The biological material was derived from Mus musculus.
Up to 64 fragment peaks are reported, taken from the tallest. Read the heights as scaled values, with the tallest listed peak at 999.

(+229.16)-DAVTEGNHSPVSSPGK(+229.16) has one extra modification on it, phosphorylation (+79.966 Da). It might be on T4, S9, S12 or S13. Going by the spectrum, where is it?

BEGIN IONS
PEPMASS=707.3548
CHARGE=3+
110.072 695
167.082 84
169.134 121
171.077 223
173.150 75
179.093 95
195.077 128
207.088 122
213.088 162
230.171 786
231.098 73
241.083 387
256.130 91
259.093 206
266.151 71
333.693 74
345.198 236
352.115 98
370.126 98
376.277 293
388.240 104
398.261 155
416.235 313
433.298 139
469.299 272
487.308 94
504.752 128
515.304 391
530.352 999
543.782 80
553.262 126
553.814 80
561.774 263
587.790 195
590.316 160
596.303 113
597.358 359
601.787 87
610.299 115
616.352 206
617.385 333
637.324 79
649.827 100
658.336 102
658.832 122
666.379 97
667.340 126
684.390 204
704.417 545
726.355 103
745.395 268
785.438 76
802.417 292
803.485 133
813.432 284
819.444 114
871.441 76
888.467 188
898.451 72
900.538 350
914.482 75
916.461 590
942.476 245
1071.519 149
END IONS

The site is S9, that is, (+229.16)-DAVTEGNHS(+79.97)PVSSPGK(+229.16). y5 at 704.417, y6 at 803.485 and y7 at 900.538: consistent with S9, not with S12. Looking at y4 at 617.385, y5 at 704.417 and y7 at 900.538, the match is with S9, not with S13. b5 at 745.395, b6 at 802.417 and b7 at 916.461 will fit S9 but will not fit T4.

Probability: 99%
Peak labels:
y3	530.352
cleaved tag	230.171
H immonium	110.072
b7	916.461
y5	704.417
b3	515.304
y7	900.538
y4	617.385
b2	416.235
y1	376.277
b6	802.417
b5	745.395
b9-H3PO4++	561.774
b1	345.198
b4	616.352
a7	888.467
TE-H2O internal	213.088
y2	433.298
y6	803.485
b10-H3PO4++	610.299
a2	388.240
a3	487.308
y9-H3PO4++	553.814
TE internal	231.098
b7-H2O	898.451